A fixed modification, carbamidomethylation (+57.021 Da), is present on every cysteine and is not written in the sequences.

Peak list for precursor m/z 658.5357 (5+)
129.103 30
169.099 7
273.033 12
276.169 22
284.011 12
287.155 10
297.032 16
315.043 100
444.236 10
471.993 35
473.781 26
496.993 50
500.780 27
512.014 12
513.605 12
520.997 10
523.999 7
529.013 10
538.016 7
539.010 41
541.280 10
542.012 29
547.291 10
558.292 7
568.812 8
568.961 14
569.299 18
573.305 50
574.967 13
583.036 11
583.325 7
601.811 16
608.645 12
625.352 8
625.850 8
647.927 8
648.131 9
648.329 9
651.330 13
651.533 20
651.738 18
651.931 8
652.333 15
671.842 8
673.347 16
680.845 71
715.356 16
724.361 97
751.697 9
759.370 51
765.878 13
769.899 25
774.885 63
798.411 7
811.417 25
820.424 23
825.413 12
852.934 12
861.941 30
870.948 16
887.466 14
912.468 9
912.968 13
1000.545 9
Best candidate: KTDKQPITSHLSSDTTTSGTSDLKGEPAETR
Certainty: 99%
Chemical formula: C135H226N40O55; Monoisotopic mass: 3287.6117 Da; Precursor error: +9.2 ppm; Matched intensity: 54%; Protein match: Phosphatase and actin regulator 2 (PHACTR2, O75167); Location: 269-299; Species: Homo sapiens
Ion assignments: 169.099: int PA; 276.169: y2; 287.155: y5^2; 444.236: y8^2; 500.780: y9^2; 513.605: b14^3; 547.291: b15^3; 558.292: y10^2; 568.812: b10^2; 573.305: y5; 583.325: b5-H2O; 601.811: y11^2; 625.352: b11^2; 625.850: b11^2 M+1; 652.333: y12^2; 671.842: y13-H2O^2; 680.845: y13^2; 715.356: y14-H2O^2; 724.361: y14^2; 759.370: y7; 765.878: y15-H2O^2; 769.899: b14^2; 774.885: y15^2; 811.417: b15-H2O^2; 820.424: b15^2; 825.413: y16^2; 861.941: b16-H2O^2; 870.948: b16^2; 887.466: y8; 912.468: b17-H2O^2; 912.968: b17-NH3^2; 1000.545: y9

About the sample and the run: The sample is from Homo sapiens. Proteolysis: trypsin. MS/MS fragmentation: HCD.